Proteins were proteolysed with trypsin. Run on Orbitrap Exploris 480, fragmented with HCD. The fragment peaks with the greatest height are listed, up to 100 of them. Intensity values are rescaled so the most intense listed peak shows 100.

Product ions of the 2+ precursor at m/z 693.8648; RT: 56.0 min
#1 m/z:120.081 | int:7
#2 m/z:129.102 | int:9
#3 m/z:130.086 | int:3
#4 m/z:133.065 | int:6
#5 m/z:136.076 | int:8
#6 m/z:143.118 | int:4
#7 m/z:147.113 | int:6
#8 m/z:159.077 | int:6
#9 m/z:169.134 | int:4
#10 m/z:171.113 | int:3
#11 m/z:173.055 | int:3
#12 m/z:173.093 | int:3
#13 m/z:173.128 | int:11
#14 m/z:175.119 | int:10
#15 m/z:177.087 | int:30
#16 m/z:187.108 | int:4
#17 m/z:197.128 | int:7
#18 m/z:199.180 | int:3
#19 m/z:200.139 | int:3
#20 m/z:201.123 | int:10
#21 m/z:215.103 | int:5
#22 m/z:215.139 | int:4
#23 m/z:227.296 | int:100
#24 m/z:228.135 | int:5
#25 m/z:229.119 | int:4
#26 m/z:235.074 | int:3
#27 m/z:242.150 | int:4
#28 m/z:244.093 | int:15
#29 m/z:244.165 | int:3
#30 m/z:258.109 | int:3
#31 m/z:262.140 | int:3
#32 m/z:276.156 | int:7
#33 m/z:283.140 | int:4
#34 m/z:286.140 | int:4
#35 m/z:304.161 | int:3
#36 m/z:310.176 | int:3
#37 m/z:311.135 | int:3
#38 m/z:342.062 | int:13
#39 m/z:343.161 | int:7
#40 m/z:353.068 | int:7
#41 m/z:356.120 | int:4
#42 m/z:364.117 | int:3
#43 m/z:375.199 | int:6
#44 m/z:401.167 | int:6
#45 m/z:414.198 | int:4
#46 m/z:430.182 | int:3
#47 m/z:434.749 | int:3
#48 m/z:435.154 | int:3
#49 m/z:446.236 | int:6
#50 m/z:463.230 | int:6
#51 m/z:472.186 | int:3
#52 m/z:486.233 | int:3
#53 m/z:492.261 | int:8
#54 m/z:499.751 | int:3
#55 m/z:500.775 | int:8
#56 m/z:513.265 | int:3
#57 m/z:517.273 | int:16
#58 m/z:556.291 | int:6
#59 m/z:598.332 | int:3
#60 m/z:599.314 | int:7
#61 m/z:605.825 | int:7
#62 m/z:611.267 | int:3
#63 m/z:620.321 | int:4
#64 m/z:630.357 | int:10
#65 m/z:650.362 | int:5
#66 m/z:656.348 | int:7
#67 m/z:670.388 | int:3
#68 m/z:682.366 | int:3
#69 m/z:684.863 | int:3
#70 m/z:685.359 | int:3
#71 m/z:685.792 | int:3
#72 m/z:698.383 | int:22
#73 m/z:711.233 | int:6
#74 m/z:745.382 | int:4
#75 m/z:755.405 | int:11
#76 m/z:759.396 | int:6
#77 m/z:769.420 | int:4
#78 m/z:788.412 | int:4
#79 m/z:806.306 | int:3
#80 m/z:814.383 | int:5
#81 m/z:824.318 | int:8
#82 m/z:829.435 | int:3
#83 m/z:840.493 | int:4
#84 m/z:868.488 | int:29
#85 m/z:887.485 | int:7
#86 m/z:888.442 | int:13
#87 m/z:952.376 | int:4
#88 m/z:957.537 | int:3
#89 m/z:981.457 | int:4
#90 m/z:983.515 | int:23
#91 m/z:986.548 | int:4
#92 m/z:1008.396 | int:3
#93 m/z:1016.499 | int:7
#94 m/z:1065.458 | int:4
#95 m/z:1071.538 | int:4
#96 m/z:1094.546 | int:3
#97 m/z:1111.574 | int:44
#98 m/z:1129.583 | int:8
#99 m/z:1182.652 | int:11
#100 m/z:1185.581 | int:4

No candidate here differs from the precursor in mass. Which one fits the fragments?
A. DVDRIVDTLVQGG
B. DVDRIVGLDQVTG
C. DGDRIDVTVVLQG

Choice B, DVDRIVGLDQVTG.

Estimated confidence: almost certain, 99%
Labelled peaks:
y2: 177.087
y3: 276.156
y8: 788.412
b2: 215.103
b4: 486.233
b5: 599.314
b6: 698.383
b7: 755.405
b8: 868.488
b8++: 434.749
b9: 983.515
b9++: 492.261
b10: 1111.574
b10++: 556.291
b11++: 605.825
b12++: 656.348
y2-H2O: 159.077
b10-NH3: 1094.546
a2: 187.108
a6: 670.388
a8: 840.493
prec-H2O++: 684.863
prec-NH3++: 685.359
GLD internal: 286.140
DQV internal: 343.161
GLDQ internal: 414.198